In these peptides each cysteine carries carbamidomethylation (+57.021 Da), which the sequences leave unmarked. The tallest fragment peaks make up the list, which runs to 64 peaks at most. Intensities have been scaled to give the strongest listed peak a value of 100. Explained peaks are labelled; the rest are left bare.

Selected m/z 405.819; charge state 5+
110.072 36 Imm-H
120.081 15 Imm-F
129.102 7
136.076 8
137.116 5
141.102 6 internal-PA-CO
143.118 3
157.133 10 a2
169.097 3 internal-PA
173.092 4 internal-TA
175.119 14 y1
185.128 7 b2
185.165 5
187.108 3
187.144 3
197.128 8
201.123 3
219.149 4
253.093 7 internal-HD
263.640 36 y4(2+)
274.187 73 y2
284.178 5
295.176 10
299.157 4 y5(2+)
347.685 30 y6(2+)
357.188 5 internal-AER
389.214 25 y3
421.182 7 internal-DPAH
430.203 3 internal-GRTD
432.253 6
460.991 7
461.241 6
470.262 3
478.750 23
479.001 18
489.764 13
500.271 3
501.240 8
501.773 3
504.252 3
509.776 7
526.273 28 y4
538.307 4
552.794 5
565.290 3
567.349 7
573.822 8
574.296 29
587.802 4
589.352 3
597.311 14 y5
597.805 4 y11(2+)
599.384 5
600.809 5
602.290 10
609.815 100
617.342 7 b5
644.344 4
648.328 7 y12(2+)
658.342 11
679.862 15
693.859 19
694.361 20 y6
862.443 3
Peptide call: LAERFLTAGRTDPAHDVR [99%]
Elemental formula: C87H141N29O27; Calculated monoisotopic mass: 2024.0552 Da; Bonds covered: 10 of 17; From protein: Collagen alpha-1(VI) chain (COL6A1, P12109); Precursor neutral mass: 2024.059 Da; Order taken from the database: L1-A2, E3-F5, A8-D12

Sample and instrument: Organism(s): Homo sapiens. Digestion protease: trypsin. How were the ions fragmented? By HCD.